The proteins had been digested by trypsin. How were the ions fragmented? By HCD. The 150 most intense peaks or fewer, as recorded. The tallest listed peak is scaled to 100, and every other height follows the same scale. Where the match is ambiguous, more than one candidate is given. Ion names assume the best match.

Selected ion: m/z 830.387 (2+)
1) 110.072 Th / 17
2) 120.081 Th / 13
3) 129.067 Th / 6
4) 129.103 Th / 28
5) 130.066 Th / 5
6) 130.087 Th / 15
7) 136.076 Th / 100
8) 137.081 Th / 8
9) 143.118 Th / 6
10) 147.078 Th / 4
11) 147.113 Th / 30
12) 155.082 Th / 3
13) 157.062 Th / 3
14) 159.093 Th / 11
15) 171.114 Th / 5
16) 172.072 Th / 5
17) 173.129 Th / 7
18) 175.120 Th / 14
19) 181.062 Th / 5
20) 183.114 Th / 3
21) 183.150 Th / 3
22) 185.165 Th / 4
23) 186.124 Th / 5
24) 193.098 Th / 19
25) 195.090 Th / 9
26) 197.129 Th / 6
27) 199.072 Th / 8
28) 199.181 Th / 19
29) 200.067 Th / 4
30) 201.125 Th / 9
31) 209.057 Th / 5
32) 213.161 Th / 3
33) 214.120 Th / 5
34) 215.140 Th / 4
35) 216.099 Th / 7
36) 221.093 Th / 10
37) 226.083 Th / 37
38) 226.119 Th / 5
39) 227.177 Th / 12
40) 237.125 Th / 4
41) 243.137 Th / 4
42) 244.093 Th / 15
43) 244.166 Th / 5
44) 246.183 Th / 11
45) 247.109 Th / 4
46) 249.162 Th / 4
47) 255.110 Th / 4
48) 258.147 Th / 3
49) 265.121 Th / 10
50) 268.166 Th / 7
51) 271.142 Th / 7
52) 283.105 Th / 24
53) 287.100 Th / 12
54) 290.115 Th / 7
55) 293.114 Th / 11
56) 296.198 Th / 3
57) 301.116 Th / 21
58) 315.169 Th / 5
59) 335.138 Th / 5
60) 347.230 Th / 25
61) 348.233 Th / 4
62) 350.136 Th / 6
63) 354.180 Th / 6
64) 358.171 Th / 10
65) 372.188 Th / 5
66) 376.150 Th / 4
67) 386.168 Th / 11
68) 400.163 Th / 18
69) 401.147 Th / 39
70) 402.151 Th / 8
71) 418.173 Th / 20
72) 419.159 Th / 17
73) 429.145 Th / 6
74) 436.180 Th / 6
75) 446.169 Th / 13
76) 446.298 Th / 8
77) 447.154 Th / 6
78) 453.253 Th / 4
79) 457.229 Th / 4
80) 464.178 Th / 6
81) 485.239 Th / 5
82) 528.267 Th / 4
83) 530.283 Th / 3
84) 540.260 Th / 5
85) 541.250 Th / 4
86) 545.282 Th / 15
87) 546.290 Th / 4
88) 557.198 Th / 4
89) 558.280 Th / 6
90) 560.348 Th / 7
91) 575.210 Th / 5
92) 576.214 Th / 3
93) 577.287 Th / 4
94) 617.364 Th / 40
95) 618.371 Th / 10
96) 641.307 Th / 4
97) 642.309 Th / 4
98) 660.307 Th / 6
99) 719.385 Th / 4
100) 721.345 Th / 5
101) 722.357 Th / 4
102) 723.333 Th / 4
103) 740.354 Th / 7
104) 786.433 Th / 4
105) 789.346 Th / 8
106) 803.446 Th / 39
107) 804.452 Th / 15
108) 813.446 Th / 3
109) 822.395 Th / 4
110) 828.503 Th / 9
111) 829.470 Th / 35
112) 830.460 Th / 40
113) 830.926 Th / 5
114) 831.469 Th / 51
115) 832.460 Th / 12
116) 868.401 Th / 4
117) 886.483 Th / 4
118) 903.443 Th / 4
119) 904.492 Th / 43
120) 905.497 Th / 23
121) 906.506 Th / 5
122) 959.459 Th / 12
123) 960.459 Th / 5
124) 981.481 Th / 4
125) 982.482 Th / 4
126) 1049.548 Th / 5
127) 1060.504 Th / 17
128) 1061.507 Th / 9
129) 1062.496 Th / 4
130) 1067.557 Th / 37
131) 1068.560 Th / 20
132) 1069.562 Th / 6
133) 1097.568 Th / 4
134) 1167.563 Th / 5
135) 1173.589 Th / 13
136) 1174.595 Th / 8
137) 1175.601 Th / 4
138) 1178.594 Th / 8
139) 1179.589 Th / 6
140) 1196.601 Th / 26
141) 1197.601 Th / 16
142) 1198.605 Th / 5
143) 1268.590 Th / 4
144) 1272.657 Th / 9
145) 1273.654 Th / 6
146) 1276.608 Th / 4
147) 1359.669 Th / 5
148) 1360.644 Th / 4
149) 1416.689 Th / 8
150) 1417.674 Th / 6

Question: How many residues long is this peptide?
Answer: A total of 14 residues.

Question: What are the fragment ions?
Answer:
147.11: y1
246.18: y2
347.23: y3
446.30: y4
560.35: y5
617.36: y6
803.45: y7
904.49: y8
1067.56: y9
1196.60: y10
1359.67: y11
1416.69: y12
244.09: b2
301.12: b3
464.18: b4
129.10: y1-H2O
130.09: y1-NH3
886.48: y8-H2O
1049.55: y9-H2O
1178.59: y10-H2O
226.08: b2-H2O
283.11: b3-H2O
446.17: b4-H2O
447.15: b4-NH3
575.21: b5-H2O
216.10: a2
172.07: internal NG
173.13: internal VT-CO
183.11: internal VT-H2O
186.12: internal NV-CO
193.10: internal GY-CO
201.13: internal VT
214.12: internal NV
221.09: internal GY
237.13: internal YT-CO
247.11: internal YT-H2O
265.12: internal YT
271.14: internal GNV
293.11: internal YE
315.17: internal NVT
335.14: internal NGY
350.14: internal GYE
372.19: internal GNVT
136.08: imm(Y)
159.09: imm(W)
137.08: imm(Y) isotope
348.23: y3 isotope
576.21: b5-H2O isotope
618.37: y6 isotope
804.45: y7 isotope
905.50: y8 isotope
906.51: y8 2nd isotope
1068.56: y9 isotope
1069.56: y9 2nd isotope
1179.59: y10-H2O isotope
1197.60: y10 isotope
1198.61: y10 2nd isotope

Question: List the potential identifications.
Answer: {"ENGYEYTWGNVTVK": 0.99}

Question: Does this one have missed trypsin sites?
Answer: The peptide contains none.